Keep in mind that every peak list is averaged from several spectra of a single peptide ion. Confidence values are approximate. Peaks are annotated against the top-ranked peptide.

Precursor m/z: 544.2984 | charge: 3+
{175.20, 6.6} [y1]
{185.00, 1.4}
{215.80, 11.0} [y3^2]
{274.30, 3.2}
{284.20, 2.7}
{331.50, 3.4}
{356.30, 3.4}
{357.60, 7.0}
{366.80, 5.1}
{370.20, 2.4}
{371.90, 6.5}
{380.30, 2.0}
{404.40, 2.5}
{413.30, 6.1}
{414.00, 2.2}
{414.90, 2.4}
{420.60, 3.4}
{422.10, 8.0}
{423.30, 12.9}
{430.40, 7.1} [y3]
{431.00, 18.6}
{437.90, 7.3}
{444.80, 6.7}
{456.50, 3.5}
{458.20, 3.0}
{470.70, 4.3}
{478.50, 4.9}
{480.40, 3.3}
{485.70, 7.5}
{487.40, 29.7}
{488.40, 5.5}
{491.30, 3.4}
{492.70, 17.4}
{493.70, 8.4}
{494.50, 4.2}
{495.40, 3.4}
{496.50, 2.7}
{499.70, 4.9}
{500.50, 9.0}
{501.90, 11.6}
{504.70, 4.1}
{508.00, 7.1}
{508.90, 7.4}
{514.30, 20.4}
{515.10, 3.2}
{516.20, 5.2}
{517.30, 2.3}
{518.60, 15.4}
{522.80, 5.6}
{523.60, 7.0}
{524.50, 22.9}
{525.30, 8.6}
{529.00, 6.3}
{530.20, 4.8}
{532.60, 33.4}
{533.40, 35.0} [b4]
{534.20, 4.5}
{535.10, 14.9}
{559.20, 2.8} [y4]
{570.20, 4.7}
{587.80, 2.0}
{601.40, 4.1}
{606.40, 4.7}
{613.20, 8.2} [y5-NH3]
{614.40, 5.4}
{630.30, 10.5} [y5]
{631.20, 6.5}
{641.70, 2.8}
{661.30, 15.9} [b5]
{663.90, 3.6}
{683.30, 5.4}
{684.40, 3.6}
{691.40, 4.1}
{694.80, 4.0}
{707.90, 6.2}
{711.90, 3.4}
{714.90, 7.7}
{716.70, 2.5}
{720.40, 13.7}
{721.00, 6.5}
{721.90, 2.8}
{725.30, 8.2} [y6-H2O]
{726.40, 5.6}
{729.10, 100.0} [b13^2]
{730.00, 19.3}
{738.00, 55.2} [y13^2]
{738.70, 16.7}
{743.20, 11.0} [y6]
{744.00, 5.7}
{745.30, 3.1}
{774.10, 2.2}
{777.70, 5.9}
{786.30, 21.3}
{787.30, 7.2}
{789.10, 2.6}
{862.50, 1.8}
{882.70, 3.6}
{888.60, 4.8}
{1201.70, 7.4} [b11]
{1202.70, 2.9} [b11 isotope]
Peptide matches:
- RSC[Carbamidomethyl]EKAGVLAEVRR	99%
Formula: C66H119N25O21S
Monoisotopic mass: 1629.8733 Da
Explained intensity: 32%
Bond coverage: 8 of 13
Protein match: Small ribosomal subunit protein bS21 (rpsU, P68679)
Protein positions: 21-34
Taxon: Escherichia coli

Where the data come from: Derived from Escherichia coli. The data were collected using CID fragmentation. The fragment scans are low resolution (about ±0.5 m/z).